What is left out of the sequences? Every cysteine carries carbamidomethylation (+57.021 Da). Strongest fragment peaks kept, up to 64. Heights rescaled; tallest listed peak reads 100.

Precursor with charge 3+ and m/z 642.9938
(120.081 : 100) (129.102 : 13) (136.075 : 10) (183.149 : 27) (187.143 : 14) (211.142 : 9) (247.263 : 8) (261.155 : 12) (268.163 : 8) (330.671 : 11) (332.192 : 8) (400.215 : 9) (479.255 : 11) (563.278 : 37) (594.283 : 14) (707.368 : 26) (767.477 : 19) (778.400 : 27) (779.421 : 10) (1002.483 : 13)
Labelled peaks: 261.155 = y(3); 332.192 = y(4); 479.255 = y(5); 594.283 = y(6); 707.368 = y(7); 778.400 = y(8); 400.215 = b(4); 563.278 = b(5); 330.671 = b(6)(2+); 1002.483 = b(10); 129.102 = y(1)-H2O; 183.149 = internal PI-CO; 211.142 = internal PI; 268.163 = internal PIG; 120.081 = imm(F); 136.075 = imm(Y)
Rank 1: KGDVYPIGDGFALDFAGGK
Confidence in the match: very strong, 99%
Modified residues: none; Theoretical neutral mass: 1925.9523 Da; Precursor error: +3.8 ppm; Matched intensity: 87%; Backbone bonds with an ion: 10 of 18; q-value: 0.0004

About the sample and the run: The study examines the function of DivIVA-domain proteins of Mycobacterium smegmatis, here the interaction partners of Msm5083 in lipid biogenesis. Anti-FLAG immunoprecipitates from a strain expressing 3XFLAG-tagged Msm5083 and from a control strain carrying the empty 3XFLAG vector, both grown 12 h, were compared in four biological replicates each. Experimental condition: organism: Mycobacterium smegmatis; material: cell lysate immunoprecipitate; treatment: anti-FLAG pull-down; time: 12 h growth. Protein digestion was performed with trypsin. Acquisition: HCD on orbitrap.